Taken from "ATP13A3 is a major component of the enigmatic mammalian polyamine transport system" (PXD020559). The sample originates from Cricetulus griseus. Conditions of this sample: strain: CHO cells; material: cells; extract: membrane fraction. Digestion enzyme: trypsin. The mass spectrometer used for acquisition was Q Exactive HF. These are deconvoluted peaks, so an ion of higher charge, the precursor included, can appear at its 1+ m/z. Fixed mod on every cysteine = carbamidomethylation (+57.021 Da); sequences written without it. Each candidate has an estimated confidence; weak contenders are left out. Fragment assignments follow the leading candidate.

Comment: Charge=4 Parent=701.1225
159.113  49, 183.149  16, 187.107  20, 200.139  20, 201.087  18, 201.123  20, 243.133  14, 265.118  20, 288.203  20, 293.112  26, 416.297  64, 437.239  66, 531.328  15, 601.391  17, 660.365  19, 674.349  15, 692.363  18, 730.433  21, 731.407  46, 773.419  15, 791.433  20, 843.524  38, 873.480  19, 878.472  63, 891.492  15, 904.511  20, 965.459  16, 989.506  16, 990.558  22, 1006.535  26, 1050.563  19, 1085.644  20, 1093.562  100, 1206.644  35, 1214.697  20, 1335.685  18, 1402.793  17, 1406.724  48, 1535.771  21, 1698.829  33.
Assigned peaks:
| m/z | ion |
|---|---|
| 416.297 | y3+ |
| 531.328 | y4+ |
| 660.365 | y5+ |
| 731.407 | y6+ |
| 878.472 | y7+ |
| 1006.535 | y8+ |
| 1093.562 | y9+ |
| 1206.644 | y10+ |
| 1335.685 | y11+ |
| 1406.724 | y12+ |
| 1535.771 | y13+ |
| 1698.829 | y14+ |
| 200.139 | b2+ |
| 891.492 | b9+ |
| 990.558 | b10+ |
| 989.506 | y8-NH3+ |
| 773.419 | b8-NH3+ |
| 873.480 | b9-H2O+ |
| 201.087 | int. EA |
| 201.123 | int. TV |
| 243.133 | int. LE |
| 265.118 | int. YE-CO |
| 293.112 | int. YE |
| 437.239 | int. PPLE |
Suggested sequence: AKPPLEPGTVLYEAELSQFAEDIRK
Assignment confidence: firm
PTMs: none
Mass error: -1.4 ppm
Matched intensity: 69%
Protein match: Niban apoptosis regulator 1 (Niban1, G3H9S0)
Position in protein: 61-85
Taxon: Cricetulus griseus
Order taken from the database: A1-K2, P3-T9, I23-K25